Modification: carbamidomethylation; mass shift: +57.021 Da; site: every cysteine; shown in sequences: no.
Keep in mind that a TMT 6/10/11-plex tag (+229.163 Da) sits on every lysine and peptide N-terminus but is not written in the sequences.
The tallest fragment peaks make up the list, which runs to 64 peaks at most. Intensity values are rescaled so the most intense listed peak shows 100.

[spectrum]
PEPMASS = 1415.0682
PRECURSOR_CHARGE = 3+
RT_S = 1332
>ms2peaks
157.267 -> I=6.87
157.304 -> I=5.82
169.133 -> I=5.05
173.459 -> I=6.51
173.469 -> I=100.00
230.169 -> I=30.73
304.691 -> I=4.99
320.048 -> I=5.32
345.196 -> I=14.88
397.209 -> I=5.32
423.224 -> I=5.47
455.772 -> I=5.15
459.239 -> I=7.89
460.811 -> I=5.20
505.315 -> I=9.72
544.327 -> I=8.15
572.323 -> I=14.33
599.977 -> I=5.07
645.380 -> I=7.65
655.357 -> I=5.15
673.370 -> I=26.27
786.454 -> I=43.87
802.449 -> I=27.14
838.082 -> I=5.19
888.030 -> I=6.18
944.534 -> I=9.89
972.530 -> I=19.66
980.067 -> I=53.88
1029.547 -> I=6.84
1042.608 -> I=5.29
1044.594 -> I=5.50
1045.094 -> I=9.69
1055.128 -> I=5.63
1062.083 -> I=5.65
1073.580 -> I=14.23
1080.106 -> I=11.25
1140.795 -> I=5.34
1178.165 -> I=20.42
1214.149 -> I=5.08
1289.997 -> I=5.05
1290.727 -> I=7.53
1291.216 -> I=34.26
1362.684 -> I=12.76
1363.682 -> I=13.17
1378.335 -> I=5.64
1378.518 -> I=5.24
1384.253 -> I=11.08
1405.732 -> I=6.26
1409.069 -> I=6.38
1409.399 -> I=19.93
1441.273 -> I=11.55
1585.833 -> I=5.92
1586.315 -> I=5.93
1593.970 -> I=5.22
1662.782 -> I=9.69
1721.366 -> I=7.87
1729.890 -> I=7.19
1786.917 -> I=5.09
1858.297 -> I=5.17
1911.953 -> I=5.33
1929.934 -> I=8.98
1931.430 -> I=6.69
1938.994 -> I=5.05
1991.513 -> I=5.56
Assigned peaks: y2 (505.315); y5 (802.449); y9²⁺ (888.030); y11²⁺ (980.067); y12²⁺ (1044.594); y13²⁺ (1080.106); y15²⁺ (1178.165); y17²⁺ (1291.216); y19²⁺ (1384.253); y20²⁺ (1441.273); y23²⁺ (1585.833); b1 (345.196); b2 (459.239); b3 (572.323); b4 (673.370); b5 (786.454); b6 (972.530); b7 (1073.580); b10 (1362.684); b13 (1662.782); b25²⁺ (1721.366); b4-H2O (655.357); a3 (544.327); a4 (645.380); a6 (944.534); prec-H2O³⁺ (1409.069); prec-NH3³⁺ (1409.399); int. EPVA (397.209); int. PEPV (423.224); intact tag (230.169); y12²⁺ 13C (1045.094); b10 13C (1363.682)
Sequence: DNLTLWTSSDNGEPEPVAEPSKEEKPAEEK 0.99
Modified residues: only the fixed ones
Mass error: -3.9 ppm
Matched intensity: 64%
Backbone bonds with an ion: 17 of 29
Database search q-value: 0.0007
Taxon: Chaetomium thermophilum
Stretches of unproven order: S8-D10, G12-E13, P14-E15, P16-V17, P20-S21, K22-K25, P26-E28, E29-K30

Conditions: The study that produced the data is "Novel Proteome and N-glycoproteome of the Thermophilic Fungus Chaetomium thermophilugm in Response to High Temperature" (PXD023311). organism=Thermochaetoides thermophila. The digestion used trypsin. Acquisition: HCD on Q Exactive Plus.